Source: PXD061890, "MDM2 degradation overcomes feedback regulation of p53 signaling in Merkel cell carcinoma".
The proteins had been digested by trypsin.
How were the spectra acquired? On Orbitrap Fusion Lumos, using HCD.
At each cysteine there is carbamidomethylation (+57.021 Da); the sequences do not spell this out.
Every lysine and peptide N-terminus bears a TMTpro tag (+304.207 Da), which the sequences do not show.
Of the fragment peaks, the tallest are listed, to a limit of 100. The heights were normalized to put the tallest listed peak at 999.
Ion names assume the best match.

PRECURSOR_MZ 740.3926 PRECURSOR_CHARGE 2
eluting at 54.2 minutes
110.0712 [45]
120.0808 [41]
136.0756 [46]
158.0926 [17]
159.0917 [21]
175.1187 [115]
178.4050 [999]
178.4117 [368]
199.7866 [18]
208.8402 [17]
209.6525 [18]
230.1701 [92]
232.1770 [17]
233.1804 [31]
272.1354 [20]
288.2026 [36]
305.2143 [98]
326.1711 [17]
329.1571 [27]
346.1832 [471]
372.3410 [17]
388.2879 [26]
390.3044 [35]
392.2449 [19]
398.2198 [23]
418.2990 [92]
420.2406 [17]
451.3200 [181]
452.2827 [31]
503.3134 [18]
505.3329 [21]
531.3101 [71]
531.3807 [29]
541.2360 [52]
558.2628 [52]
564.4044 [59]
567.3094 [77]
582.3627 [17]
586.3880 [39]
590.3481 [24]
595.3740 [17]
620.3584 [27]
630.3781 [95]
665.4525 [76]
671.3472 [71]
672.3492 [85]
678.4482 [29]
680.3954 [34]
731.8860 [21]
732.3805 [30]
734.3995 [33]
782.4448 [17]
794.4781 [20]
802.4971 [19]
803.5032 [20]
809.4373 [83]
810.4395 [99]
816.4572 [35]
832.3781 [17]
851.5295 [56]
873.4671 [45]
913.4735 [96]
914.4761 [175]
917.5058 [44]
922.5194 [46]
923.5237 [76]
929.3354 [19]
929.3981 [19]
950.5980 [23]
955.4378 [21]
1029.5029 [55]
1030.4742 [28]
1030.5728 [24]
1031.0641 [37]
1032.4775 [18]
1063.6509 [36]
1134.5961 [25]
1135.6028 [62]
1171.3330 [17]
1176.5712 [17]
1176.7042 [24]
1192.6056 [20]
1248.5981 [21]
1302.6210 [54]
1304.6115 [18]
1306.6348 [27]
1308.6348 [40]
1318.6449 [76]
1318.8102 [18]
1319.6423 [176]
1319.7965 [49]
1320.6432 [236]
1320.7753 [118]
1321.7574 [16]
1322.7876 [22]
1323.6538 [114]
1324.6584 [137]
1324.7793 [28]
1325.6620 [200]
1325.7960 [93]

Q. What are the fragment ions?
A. 175.1187: y1 | 346.1832: y3 | 558.2628: y5 | 671.3472: y6 | 913.4735: y8 | 452.2827: b1 | 567.3094: b2 | 680.3954: b3 | 809.4373: b4 | 922.5194: b5 | 1134.5961: b7 | 158.0926: y1-17 | 272.1354: y2-17 | 329.1571: y3-17 | 541.2360: y5-17 | 120.0808: imm(F) | 305.2143: intact tag

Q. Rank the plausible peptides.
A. FDLELPDGNR
P(correct): 0.99
Alternatives: nothing close

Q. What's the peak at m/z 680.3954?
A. At m/z 680.3954: b3, corresponding to the first 3 residues (FDL), charge 1+.

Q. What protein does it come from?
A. A disintegrin and metalloproteinase with thrombospondin motifs 13 (ADAMTS13, Q76LX8), residues 181 to 190.